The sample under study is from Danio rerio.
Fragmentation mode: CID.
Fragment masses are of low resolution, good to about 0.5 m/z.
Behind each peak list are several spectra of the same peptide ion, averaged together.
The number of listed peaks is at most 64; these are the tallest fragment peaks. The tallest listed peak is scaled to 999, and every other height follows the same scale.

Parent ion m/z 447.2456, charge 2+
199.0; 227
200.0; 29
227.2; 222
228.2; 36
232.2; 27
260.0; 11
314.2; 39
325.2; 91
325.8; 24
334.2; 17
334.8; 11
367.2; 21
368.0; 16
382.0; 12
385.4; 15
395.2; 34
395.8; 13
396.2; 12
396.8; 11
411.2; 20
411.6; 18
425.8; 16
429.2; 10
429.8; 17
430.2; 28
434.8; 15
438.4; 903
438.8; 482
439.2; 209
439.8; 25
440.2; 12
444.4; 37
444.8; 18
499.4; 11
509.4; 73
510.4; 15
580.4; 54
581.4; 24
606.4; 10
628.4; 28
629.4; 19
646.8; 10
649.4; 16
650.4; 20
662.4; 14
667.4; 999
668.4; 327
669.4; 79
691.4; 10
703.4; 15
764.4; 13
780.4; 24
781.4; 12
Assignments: y2 = 232.2 | y3 = 395.2 | y4 = 509.4 | y5 = 580.4 | y6 = 667.4 | y7 = 780.4 | b2 = 227.2 | b3 = 314.2 | y6-17 = 650.4 | y6-18^2 = 325.2 | b4-18 = 367.2 | precursor-18^2 = 438.4 | y4+i = 510.4 | y5+i = 581.4 | y6+i = 668.4 | y7+i = 781.4
Peptide: ILSANYGR
Estimated confidence: 99%
Modifications: none | Molecular formula: C39H64N12O12 | Intensity explained: 65% | Backbone bonds with an ion: 6 of 7 | Order not fixed by the main ion series: G7-R8